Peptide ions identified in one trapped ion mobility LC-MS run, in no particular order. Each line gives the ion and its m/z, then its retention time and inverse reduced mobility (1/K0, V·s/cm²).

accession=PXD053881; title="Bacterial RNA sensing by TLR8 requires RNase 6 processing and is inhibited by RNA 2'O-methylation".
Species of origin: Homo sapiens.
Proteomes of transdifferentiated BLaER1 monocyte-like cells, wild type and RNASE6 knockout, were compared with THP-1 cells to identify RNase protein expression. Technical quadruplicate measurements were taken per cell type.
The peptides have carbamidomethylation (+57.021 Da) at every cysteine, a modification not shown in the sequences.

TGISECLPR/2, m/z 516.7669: 29.7 min, 1/K0 0.841
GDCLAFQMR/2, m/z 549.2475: 43.8 min, 1/K0 0.864
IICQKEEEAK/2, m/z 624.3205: 6.3 min, 1/K0 0.954
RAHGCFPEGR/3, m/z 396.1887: 6.1 min, 1/K0 0.736
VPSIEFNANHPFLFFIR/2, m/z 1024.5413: 87.6 min, 1/K0 1.246
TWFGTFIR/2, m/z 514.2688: 74.4 min, 1/K0 0.843
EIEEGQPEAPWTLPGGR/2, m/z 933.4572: 65.6 min, 1/K0 1.118
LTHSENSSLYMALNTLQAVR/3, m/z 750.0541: 77.4 min, 1/K0 0.950
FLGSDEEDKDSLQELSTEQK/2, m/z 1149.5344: 52.2 min, 1/K0 1.220
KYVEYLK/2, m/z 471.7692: 16.1 min, 1/K0 0.840
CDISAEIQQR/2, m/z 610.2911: 29.1 min, 1/K0 0.909
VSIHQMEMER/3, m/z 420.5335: 24.9 min, 1/K0 0.726
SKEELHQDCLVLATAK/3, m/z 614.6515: 28.7 min, 1/K0 0.843
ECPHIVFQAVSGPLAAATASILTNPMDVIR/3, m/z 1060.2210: 93.9 min, 1/K0 1.076
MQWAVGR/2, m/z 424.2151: 30.6 min, 1/K0 0.763
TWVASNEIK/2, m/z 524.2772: 29.4 min, 1/K0 0.863
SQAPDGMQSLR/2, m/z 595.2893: 21.4 min, 1/K0 0.903
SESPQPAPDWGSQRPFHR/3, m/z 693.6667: 33.3 min, 1/K0 0.846
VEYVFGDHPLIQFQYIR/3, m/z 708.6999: 82.2 min, 1/K0 0.874
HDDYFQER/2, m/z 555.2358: 13.2 min, 1/K0 0.890
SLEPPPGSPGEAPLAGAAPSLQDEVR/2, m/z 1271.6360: 69.6 min, 1/K0 1.290
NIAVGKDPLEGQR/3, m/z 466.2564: 28.5 min, 1/K0 0.804
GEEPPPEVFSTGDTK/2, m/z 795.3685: 39.4 min, 1/K0 1.020
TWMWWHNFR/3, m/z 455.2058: 71.8 min, 1/K0 0.760
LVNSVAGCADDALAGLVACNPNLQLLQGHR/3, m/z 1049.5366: 86.1 min, 1/K0 1.230
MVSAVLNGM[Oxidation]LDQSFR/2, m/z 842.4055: 67.5 min, 1/K0 1.060
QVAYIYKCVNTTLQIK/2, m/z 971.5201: 62.1 min, 1/K0 1.224
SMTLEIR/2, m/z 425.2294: 34.8 min, 1/K0 0.807
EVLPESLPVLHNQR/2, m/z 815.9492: 56.8 min, 1/K0 1.069
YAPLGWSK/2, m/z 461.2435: 38.1 min, 1/K0 0.788
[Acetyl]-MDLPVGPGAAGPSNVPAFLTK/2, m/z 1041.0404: 89.5 min, 1/K0 1.181
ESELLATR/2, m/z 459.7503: 19.8 min, 1/K0 0.800
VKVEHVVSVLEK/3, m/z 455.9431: 29.7 min, 1/K0 0.831
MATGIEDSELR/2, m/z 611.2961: 32.8 min, 1/K0 0.909
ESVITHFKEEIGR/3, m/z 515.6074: 46.2 min, 1/K0 0.749
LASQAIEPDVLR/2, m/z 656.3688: 50.0 min, 1/K0 0.948
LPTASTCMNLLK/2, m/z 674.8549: 57.1 min, 1/K0 0.986
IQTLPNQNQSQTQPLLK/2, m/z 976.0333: 45.1 min, 1/K0 1.153
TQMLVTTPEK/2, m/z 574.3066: 26.7 min, 1/K0 0.888
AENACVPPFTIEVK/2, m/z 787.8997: 66.4 min, 1/K0 0.997
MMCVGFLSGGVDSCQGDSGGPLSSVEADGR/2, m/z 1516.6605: 81.9 min, 1/K0 1.425
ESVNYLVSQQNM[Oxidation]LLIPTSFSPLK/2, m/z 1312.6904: 87.2 min, 1/K0 1.353
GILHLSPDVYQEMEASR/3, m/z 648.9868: 68.7 min, 1/K0 0.853
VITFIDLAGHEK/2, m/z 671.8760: 60.6 min, 1/K0 1.002
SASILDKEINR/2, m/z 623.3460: 26.8 min, 1/K0 0.946
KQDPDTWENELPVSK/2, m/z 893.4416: 48.3 min, 1/K0 1.085
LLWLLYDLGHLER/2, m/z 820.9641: 89.6 min, 1/K0 1.134
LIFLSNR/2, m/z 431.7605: 49.7 min, 1/K0 0.803
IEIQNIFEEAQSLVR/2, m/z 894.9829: 91.3 min, 1/K0 1.102
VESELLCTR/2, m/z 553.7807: 28.4 min, 1/K0 0.869
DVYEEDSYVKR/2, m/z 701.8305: 23.0 min, 1/K0 0.969
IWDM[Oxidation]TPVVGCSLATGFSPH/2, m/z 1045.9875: 78.5 min, 1/K0 1.176